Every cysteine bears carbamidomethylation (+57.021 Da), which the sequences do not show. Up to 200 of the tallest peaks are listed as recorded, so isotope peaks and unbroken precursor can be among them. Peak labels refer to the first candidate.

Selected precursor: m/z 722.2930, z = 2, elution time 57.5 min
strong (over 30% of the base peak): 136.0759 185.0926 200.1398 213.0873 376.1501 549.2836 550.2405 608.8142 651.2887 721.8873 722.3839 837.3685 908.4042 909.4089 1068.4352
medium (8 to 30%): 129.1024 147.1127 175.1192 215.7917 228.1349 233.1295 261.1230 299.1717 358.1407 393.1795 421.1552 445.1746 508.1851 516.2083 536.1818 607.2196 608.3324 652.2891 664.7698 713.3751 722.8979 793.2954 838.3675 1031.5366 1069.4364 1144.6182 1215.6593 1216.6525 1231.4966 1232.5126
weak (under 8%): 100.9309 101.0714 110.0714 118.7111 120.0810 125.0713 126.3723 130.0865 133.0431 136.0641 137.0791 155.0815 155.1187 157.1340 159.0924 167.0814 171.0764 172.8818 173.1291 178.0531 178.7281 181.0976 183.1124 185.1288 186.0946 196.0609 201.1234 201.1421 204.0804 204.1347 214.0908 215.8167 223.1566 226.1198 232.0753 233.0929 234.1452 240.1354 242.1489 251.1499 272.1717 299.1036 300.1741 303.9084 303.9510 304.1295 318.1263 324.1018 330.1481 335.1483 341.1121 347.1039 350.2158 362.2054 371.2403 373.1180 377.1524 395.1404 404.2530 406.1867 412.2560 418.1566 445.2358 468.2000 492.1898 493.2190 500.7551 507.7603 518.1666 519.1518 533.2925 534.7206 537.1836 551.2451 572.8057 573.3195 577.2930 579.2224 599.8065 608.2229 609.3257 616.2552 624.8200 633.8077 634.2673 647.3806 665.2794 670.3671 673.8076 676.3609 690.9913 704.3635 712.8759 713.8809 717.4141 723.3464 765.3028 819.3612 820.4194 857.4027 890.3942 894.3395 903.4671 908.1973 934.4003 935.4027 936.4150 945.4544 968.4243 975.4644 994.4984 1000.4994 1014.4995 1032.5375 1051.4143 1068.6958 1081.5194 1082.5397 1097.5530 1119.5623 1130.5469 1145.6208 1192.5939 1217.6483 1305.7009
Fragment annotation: 175.1192 y1 +R, 335.1483 y2 +C, 406.1867 y3 +A, 493.2190 y4 +S, 550.2405 y5 +G, 651.2887 y6 +T, 837.3685 y7 +W, 908.4042 y8 +A, 1068.4352 y9 +C, 534.7206 y9++, 1231.4966 y10 +Y, 616.2552 y10++, 213.0873 b2 +DP, 376.1501 b3 +Y, 536.1818 b4 +C, 607.2196 b5 +A, 793.2954 b6 +W, 894.3395 b7 +T, 318.1263 y2-NH3, 634.2673 y6-NH3, 819.3612 y7-H2O, 890.3942 y8-H2O, 1051.4143 y9-NH3, 358.1407 b3-H2O, 518.1666 b4-H2O, 185.0926 a2, 508.1851 a4, 579.2224 a5, 765.3028 a6, 204.0804 internal CA-CO, 232.0753 internal CA, 233.1295 internal PY-CO, 261.1230 internal PY, 324.1018 internal YC, 395.1404 internal YCA, 418.1566 internal CAW, 421.1552 internal PYC, 492.1898 internal PYCA, 133.0431 Imm-C(cam), 136.0759 Imm-Y, 159.0924 Imm-W, 137.0791 Imm-Y isotope, 186.0946 a2 isotope, 214.0908 b2 isotope, 377.1524 b3 isotope, 537.1836 b4 isotope, 551.2451 y5 isotope, 608.2229 b5 isotope, 652.2891 y6 isotope, 838.3675 y7 isotope, 909.4089 y8 isotope, 1069.4364 y9 isotope
Candidate peptides: {"DPYCAWTGSACR": 0.99}
Calculated mass: 1442.5707 Da | Precursor error: +0.5 ppm | Cleavages seen: 10 of 11 | Species: Mus musculus | Precursor neutral mass: 1442.571 Da | Order not fixed by the main ion series: D1-P2

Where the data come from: Derived from Mus musculus. Protease for the digest: trypsin. Fragmentation: HCD; instrument: Q Exactive HF-X.